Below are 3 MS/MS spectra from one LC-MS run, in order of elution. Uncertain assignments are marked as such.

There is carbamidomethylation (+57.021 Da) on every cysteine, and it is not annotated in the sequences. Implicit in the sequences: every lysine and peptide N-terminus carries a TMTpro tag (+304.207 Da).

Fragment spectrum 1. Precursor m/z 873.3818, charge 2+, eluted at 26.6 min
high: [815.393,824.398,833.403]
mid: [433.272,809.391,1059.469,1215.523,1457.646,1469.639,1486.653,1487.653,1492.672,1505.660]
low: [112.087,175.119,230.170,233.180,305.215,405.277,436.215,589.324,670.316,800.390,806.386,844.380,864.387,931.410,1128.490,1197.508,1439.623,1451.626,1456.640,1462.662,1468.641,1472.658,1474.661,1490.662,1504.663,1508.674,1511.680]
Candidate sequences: {"QSS[Phospho]GASSSSFSSSR": "70%", "QS[Phospho]SGASSSSFSSSR": "15%"}
Too few site-determining ions to place the modification firmly.
Organism: Homo sapiens; Neutral mass: 1744.749 Da
Annotation (best match):
112.087: imm(R-NH3)
175.119: y1+
305.215: intact tag
405.277: a1+
433.272: b1+
436.215: y4+
589.324: b3-H3PO4+
670.316: y6+
824.398: prec-H3PO4++
844.380: y8+
864.387: prec-H2O++
931.410: y9+
1059.469: y11+
1128.490: y12-H3PO4+
1215.523: y13-H3PO4+

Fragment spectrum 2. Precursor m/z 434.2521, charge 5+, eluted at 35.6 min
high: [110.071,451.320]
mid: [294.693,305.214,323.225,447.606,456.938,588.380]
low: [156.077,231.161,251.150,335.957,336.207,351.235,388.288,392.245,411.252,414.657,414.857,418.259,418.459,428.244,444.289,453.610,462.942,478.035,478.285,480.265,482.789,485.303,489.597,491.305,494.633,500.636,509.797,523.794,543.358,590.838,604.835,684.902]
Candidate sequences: no peptide assigned
Neutral mass: 2166.224 Da

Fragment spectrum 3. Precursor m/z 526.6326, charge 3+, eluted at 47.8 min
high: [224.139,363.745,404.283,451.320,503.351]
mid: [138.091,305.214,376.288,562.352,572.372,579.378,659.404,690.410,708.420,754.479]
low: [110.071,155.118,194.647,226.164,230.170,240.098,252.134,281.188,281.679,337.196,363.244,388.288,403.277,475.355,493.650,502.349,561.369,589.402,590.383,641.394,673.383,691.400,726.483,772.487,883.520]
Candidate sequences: {"VVSS[Phospho]IEQK": "80%", "VVS[Phospho]SIEQK": "15%"}
Too few site-determining ions to place the modification firmly.
Organism: Homo sapiens; Neutral mass: 1576.876 Da
Annotation (best match):
226.164: y1++
281.679: y2-NH3++
305.214: intact tag
376.288: a1+
404.283: b1+
451.320: y1+
475.355: a2+
503.351: b2+
561.369: y2-H2O+
562.352: y2-NH3+
572.372: b3-H2O+
579.378: y2+
590.383: b3+
659.404: b4-H3PO4+
690.410: y3-H2O+
691.400: y3-NH3+
708.420: y3+
772.487: b5-H3PO4+

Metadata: Organism: Homo sapiens. Recorded for this sample: strain: HEC-50B; material: cells; time: 12 days culture; extract: phosphopeptides (Fe-NTA enrichment); mixed conditions: wild type and MAPK14 knockout, 2D monolayer and 3D spheroid; fraction: 1. The protease used was trypsin. Instrument: Orbitrap Exploris 480, HCD.